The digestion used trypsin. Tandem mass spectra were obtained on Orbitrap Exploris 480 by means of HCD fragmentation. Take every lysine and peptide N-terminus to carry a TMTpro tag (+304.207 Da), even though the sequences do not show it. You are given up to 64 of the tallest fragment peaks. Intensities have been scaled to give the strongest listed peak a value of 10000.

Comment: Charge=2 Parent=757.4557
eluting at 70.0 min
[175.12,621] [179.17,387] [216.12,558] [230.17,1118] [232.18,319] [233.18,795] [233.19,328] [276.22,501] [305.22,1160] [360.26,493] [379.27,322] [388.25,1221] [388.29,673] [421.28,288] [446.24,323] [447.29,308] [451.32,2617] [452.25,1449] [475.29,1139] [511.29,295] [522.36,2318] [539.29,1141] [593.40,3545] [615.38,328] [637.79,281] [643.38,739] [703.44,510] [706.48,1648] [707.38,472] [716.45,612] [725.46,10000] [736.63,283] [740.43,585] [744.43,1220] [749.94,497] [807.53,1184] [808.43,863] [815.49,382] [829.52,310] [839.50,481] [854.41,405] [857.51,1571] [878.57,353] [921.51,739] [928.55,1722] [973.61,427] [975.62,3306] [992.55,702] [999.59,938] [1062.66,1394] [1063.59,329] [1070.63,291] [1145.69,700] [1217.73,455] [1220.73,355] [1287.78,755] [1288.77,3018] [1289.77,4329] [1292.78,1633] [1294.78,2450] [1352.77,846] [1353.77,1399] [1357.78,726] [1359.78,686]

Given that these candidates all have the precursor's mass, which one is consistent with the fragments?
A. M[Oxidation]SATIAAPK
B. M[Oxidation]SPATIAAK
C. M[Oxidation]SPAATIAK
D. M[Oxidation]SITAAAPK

Answer: B (M[Oxidation]SPATIAAK).

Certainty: near certain
Ion assignments: 305.22 is whole tag, 451.32 is y1, 452.25 is b1, 475.29 is b2-CH4SO, 511.29 is a2, 522.36 is y2, 539.29 is b2, 593.40 is y3, 643.38 is b4-CH4SO, 706.48 is y4, 707.38 is b4, 725.46 is parent-CH4SO++, 744.43 is b5-CH4SO, 807.53 is y5, 808.43 is b5, 857.51 is b6-CH4SO, 878.57 is y6, 921.51 is b6, 928.55 is b7-CH4SO, 975.62 is y7, 992.55 is b7, 999.59 is b8-CH4SO, 1062.66 is y8, 1063.59 is b8